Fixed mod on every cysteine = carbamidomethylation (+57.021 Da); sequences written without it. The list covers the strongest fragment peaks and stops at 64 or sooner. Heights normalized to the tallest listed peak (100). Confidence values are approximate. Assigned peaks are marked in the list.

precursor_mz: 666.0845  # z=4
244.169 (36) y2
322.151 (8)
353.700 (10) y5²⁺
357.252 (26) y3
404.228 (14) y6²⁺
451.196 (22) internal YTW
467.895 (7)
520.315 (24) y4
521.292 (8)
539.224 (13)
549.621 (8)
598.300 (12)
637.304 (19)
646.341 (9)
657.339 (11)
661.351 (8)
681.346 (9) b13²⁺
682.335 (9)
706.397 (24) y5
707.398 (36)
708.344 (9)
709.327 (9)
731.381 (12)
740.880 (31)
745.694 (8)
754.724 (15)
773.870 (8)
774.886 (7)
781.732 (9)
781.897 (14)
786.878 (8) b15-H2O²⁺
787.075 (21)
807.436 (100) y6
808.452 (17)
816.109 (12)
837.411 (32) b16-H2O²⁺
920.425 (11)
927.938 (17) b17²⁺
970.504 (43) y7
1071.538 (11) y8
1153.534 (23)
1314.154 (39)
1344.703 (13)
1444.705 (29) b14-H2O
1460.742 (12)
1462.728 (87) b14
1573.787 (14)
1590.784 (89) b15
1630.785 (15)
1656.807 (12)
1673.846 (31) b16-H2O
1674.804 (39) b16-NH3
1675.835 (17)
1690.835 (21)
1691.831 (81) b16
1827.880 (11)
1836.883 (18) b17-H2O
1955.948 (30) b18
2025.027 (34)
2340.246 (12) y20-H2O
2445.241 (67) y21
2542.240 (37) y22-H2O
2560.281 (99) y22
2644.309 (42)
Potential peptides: {"TDSPQ[-17.0265]VPLTRPGETQTYTWYLPK": "tentative, 60%", "none of these": "tentative, 40%"}
Neutral mass: 2660.309 Da

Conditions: Experimental condition: extract: PBS wash with protease inhibitors. The digest was prepared with trypsin. Instrument | timsTOF Pro.